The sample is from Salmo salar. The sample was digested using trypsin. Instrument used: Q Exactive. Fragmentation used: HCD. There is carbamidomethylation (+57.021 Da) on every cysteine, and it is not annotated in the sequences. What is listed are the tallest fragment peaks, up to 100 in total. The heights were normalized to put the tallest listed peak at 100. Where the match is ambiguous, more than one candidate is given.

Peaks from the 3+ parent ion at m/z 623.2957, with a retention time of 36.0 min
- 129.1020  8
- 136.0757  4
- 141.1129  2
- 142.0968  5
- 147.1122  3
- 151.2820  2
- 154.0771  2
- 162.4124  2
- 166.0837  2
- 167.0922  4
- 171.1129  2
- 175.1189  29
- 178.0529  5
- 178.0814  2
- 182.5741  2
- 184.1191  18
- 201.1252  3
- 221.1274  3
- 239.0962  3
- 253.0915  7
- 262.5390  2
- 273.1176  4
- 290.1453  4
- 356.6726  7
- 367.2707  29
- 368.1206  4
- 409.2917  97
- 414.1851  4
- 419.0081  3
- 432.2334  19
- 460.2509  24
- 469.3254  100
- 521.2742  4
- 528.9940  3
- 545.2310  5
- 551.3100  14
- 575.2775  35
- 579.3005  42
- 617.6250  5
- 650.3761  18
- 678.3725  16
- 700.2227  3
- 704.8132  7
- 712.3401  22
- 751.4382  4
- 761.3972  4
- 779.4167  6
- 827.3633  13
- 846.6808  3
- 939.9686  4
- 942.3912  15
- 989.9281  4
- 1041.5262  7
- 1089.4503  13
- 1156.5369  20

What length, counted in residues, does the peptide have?
Peptide length = 16 residues.

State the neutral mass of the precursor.
Multiplying (m/z − 1.00728) by 3 gives a neutral mass of 1866.865 Da.

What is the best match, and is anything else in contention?
1) RGFAFVTFDDHDAVDR (almost certain, 99%)

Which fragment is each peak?
579.3005 b5; 575.2775 y5; 175.1189 y1; 460.2509 y4; 712.3401 y6; 1156.5369 b10; 432.2334 b4; 650.3761 a6; 678.3725 b6; 942.3912 y8; 551.3100 a5; 827.3633 y7; 1089.4503 y9; 1041.5262 b9; 356.6726 y6^2; 253.0915 internal DH; 704.8132 b12^2; 779.4167 b7; 617.6250 p-NH3^3; 545.2310 y9^2; 761.3972 b7-H2O; 368.1206 internal DDH; 273.1176 y2-NH3; 290.1453 y2; 414.1851 y7^2; 201.1252 internal VT; 171.1129 internal AV

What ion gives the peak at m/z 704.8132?
Ion b12^2 is the peak at m/z 704.8132: the first 12 residues (RGFAFVTFDDHD), charge 2+.

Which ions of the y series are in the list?
y1, y2, y4, y5, y6, y7, y8 and y9.